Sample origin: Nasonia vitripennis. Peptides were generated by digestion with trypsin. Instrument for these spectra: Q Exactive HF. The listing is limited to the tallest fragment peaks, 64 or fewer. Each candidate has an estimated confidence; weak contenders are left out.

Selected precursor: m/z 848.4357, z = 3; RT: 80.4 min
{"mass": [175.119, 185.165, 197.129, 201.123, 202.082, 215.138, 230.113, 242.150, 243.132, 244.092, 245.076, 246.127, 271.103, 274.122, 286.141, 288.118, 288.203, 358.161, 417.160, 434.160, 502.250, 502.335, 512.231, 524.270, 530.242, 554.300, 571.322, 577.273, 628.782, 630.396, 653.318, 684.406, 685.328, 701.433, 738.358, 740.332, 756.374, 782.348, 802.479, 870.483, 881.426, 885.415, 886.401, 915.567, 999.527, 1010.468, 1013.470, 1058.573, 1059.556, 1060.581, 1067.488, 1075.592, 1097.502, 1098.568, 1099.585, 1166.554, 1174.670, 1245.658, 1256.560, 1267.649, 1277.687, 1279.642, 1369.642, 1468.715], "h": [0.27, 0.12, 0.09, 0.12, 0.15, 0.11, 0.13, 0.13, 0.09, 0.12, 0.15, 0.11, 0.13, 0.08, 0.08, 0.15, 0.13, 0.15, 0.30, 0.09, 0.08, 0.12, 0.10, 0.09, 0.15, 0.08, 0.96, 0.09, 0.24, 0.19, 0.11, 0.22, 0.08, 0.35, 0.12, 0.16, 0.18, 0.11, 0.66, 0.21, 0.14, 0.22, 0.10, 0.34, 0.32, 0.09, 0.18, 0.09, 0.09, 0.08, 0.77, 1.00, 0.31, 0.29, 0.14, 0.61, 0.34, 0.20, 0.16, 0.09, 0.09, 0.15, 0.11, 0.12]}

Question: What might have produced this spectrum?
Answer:
1. VHTAM[Oxidation]SLEQQDLVC[Carbamidomethyl]LTAQTLLR (0.99)

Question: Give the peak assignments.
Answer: {"175.119": "y1", "288.203": "y2", "502.335": "y4", "628.782": "b11++", "630.396": "y5", "684.406": "y6-NH3", "685.328": "b12++", "701.433": "y6", "738.358": "b7-H2O", "756.374": "b7", "802.479": "y7", "885.415": "b8", "915.567": "y8", "1013.470": "b9", "1058.573": "y9-NH3", "1075.592": "y9", "1174.670": "y10", "1256.560": "b11", "1369.642": "b12", "1468.715": "b13"}
Probably co-isolated: NSSYFVEWIPNNVK (2+, m/z 848.92): b2 202.082, y5 571.322, y7 870.483, y8 999.527, y10 1245.658